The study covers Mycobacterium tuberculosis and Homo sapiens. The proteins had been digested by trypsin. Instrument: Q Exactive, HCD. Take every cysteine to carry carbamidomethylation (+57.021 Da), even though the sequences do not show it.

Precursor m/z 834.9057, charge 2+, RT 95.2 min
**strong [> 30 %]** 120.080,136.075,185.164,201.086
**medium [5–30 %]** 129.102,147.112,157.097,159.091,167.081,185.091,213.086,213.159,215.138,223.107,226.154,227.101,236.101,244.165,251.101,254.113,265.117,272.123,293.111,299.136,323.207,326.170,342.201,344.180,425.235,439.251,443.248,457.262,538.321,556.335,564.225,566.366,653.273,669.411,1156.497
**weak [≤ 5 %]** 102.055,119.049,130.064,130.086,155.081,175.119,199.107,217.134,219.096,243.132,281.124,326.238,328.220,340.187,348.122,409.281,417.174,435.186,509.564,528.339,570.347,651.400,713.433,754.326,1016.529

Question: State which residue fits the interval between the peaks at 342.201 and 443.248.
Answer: The peaks are 101.047 apart, matching threonine (T) with residue mass 101.048.

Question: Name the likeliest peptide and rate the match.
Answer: VIETLLMDTPSSYEA (confident, 99%)

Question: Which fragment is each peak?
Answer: 102.055: E immonium; 136.075: Y immonium; 157.097: PS-CO internal; 167.081: PS-H2O internal; 185.091: PS internal; 185.164: a2; 199.107: TP internal; 201.086: y2-H2O; 213.159: b2; 215.138: TL internal; 219.096: y2; 223.107: SY-CO internal; 243.132: IE internal; 251.101: SY internal; 254.113: PSS-H2O internal; 265.117: YE-CO internal; 272.123: PSS internal; 293.111: YE internal; 326.170: IET-H2O internal; 328.220: TLL internal; 342.201: b3; 344.180: IET internal; 348.122: MDT internal; 425.235: b4-H2O; 435.186: PSSY internal; 443.248: b4; 457.262: IETL internal; 528.339: a5; 538.321: b5-H2O; 556.335: b5; 564.225: PSSYE internal; 651.400: b6-H2O; 653.273: y6; 669.411: b6; 754.326: y7; 1016.529: b9

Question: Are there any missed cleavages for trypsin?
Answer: None were missed.

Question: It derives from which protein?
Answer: Uteroglobin (SCGB1A1, P11684, Homo sapiens), residues 30 to 44.

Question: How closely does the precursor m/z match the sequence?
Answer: The calculated value is m/z 834.9055, and the resulting error is +0.3 ppm.

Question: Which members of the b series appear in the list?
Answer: b2, b3, b4, b5, b6 and b9.